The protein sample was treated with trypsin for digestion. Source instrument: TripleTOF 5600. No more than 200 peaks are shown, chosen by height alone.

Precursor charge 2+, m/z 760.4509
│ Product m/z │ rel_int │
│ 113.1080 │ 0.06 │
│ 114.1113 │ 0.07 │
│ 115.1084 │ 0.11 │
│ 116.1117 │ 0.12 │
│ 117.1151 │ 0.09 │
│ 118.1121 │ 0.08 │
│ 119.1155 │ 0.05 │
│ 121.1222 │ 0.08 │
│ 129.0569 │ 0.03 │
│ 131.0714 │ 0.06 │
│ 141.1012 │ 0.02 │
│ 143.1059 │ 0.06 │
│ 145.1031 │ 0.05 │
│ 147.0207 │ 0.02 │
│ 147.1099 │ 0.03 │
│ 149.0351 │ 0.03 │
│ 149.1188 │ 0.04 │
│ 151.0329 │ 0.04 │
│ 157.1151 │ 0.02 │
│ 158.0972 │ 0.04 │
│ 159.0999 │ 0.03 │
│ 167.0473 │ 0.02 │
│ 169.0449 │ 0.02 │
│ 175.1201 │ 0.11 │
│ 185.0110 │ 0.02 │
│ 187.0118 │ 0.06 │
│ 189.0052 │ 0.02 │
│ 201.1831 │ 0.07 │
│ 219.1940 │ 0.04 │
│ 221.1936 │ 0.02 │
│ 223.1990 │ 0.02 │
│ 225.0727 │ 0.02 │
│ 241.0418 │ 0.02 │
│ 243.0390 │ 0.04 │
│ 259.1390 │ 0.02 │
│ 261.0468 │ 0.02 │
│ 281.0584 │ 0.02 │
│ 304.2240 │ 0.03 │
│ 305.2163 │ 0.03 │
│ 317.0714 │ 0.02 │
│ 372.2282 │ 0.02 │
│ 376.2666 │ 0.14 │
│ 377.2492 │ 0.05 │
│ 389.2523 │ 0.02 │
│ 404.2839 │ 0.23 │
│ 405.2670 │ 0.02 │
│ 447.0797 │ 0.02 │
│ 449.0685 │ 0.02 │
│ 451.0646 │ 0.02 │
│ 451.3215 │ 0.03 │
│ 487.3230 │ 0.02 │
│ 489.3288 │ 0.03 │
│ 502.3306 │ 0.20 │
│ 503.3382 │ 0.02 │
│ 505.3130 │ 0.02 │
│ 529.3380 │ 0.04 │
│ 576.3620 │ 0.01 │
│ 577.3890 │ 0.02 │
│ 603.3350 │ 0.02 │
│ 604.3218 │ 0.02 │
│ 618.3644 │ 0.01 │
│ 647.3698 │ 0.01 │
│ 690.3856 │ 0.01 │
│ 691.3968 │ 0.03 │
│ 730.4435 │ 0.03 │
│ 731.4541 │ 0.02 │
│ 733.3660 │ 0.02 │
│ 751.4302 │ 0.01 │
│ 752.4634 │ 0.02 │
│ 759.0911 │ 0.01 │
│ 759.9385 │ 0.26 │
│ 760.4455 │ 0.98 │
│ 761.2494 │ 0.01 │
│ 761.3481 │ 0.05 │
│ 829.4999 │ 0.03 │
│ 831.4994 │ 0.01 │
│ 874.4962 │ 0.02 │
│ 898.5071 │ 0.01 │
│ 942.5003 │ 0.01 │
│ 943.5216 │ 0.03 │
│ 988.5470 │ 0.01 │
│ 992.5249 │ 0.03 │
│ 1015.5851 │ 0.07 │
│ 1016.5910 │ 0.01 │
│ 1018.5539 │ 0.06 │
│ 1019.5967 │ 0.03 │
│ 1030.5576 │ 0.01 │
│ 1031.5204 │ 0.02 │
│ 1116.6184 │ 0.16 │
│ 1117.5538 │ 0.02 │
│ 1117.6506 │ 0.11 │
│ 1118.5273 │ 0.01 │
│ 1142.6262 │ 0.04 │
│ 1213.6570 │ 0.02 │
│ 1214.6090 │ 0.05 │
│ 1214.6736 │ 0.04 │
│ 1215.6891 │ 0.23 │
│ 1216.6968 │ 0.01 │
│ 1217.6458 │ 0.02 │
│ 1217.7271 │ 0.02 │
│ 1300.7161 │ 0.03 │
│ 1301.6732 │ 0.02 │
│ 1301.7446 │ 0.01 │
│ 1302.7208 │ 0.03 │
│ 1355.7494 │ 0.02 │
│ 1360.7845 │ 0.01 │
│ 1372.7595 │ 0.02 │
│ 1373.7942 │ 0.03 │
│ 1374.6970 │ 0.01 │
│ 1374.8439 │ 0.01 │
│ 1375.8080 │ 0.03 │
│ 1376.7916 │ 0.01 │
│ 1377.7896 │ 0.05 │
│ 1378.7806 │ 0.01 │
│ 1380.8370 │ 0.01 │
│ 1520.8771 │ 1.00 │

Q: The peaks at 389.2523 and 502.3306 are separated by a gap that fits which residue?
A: Gap 113.0783: leucine or isoleucine (L/I), residue mass 113.0841.

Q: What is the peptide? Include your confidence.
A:
* (itraq8)-VTGEVLDILTR	99%

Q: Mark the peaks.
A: 113.1080: reporter; 114.1113: reporter; 115.1084: reporter; 116.1117: reporter; 117.1151: reporter; 118.1121: reporter; 119.1155: reporter; 121.1222: reporter; 175.1201: y1; 259.1390: y2-NH3; 372.2282: y3-NH3; 389.2523: y3; 404.2839: b1; 487.3230: b2-H2O; 502.3306: y4; 503.3382: y4 13C; 691.3968: b4; 730.4435: y6; 829.4999: y7; 1015.5851: y9; 1016.5910: y9 13C; 1018.5539: b7; 1116.6184: y10

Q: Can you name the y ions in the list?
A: y1, y3, y4, y6, y7, y9 and y10.